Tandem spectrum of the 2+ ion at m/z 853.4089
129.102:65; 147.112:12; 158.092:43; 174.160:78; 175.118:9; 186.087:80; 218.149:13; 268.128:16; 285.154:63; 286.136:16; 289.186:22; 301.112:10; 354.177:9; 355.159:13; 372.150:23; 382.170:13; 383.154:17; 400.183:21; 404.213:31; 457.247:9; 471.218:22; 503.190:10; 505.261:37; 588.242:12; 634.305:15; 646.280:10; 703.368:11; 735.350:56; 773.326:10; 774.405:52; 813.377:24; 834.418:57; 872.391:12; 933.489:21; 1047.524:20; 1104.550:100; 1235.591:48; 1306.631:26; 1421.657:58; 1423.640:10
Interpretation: NAVDAMGNVVTETN(deam)AAK
Posterior probability: 99%
PTMs: deamidation on N14
Monoisotopic mass: 1704.7989 Da
Error: +2.6 ppm
Intensity explained: 75%
Protein's organism: Vibrio cholerae
Residues whose order the peaks leave open: N1-A2
Annotation:
147.112  y(1)
218.149  y(2)
289.186  y(3)
404.213  y(4)
505.261  y(5)
634.305  y(6)
735.350  y(7)
834.418  y(8)
933.489  y(9)
1047.524  y(10)
1104.550  y(11)
1235.591  y(12)
1306.631  y(13)
1421.657  y(14)
186.087  b(2)
285.154  b(3)
400.183  b(4)
471.218  b(5)
773.326  b(8)
872.391  b(9)
129.102  y(1)-H2O
268.128  b(3)-NH3
382.170  b(4)-H2O
383.154  b(4)-NH3
158.092  a(2)

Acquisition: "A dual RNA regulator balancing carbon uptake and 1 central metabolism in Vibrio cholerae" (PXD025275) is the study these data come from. The sample comes from Vibrio cholerae O1 biovar El Tor str. N16961. The sample: material: cell lysate immunoprecipitate; genotype: wild type with empty vector control; treatment: anti-FLAG pull-down; medium: LB; time: mid-log phase. Proteins were cut into peptides with trypsin. Precursors were fragmented using HCD; instrument: Q Exactive Plus.